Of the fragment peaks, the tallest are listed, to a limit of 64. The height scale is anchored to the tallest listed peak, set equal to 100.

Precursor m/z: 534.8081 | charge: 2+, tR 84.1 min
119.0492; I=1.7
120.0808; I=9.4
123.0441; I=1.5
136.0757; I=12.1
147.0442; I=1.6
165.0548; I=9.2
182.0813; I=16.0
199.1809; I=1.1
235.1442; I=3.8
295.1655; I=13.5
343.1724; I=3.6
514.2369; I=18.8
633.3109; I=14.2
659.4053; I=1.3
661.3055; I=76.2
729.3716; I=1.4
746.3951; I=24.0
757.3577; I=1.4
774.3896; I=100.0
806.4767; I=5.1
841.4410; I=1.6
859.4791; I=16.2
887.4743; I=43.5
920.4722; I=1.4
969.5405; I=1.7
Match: VYFSAIQKI - 0.90
PTMs: none; Mass error: +0.1 ppm; Intensity explained: 9%; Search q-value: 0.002; Protein's organism: Homo sapiens
Annotation:
119.0492; I=1.7 [unknown]
120.0808; I=9.4 [Imm-F]
123.0441; I=1.5 [unknown]
136.0757; I=12.1 [Imm-Y]
147.0442; I=1.6 [unknown]
165.0548; I=9.2 [unknown]
182.0813; I=16.0 [unknown]
199.1809; I=1.1 [unknown]
235.1442; I=3.8 [a2]
295.1655; I=13.5 [unknown]
343.1724; I=3.6 [unknown]
514.2369; I=18.8 [unknown]
633.3109; I=14.2 [unknown]
659.4053; I=1.3 [y6]
661.3055; I=76.2 [unknown]
729.3716; I=1.4 [unknown]
746.3951; I=24.0 [unknown]
757.3577; I=1.4 [unknown]
774.3896; I=100.0 [unknown]
806.4767; I=5.1 [y7]
841.4410; I=1.6 [unknown]
859.4791; I=16.2 [unknown]
887.4743; I=43.5 [unknown]
920.4722; I=1.4 [b8-NH3]
969.5405; I=1.7 [y8]
Likely also present: RADGNFLLY, charge 2, m/z 534.78; its peaks: 182.0813 [y1] | 295.1655 [y2] | 343.1724 [b3] | 514.2369 [b5] | 661.3055 [b6] | 774.3896 [b7] | 887.4743 [b8]

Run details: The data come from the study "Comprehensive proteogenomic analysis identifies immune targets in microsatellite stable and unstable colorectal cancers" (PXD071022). The origin of the sample is Homo sapiens. Sample conditions: material: primary tumor tissue (large intestine); clinical group: colorectal adenocarcinoma; extract: HLA class I peptides (W6/32 immunoprecipitation). These peptides were analyzed without prior protease digestion. Tandem mass spectra were obtained on Orbitrap Ascend.